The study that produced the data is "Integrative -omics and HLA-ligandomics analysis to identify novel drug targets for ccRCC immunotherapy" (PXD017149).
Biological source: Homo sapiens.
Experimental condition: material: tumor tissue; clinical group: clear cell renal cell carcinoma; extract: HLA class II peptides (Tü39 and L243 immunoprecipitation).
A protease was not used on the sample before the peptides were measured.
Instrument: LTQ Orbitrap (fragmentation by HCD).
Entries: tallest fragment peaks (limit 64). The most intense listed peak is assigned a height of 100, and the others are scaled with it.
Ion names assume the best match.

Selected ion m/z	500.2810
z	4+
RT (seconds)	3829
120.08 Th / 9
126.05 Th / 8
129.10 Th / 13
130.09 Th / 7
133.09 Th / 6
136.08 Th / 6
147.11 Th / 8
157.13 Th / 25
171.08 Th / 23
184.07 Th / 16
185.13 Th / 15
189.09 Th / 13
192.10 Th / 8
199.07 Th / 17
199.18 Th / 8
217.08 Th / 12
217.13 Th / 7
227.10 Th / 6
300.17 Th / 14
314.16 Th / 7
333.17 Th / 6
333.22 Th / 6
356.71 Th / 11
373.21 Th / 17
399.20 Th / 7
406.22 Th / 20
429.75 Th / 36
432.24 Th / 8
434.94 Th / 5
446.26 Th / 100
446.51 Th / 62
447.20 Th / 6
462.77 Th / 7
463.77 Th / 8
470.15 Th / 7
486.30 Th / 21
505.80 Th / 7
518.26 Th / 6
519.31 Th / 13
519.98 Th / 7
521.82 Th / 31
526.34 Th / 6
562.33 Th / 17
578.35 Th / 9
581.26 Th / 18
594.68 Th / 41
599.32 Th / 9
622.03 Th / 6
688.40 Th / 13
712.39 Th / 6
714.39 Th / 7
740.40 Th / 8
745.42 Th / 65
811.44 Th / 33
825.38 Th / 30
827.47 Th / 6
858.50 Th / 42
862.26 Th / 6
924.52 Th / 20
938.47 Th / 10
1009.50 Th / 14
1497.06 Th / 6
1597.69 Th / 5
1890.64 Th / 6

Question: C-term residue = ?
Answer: Lysine, K.

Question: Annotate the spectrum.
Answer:
y1 147.11
y3 333.17
y4 432.24
y7 688.40
y8 745.42
y8++ 373.21
y9 858.50
y9++ 429.75
y10++ 486.30
y11++ 521.82
y12++ 578.35
y15+++ 519.31
y16+++ 562.33
y17+++ 594.68
y17++++ 446.26
b2 217.08
y1-H2O 129.10
y1-NH3 130.09
b2-H2O 199.07
b5-H2O 581.26
b7-H2O 825.38
b8-H2O 938.47
b9-H2O 1009.50
a2 189.09
int(LA-CO) 157.13
int(LA) 185.13
int(PE) 227.10
int(PERPFL) 740.40
immonium F 120.08
y17++++ M+1 446.51

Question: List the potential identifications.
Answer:
* ESPERPFLAILGGAKVADK (99%)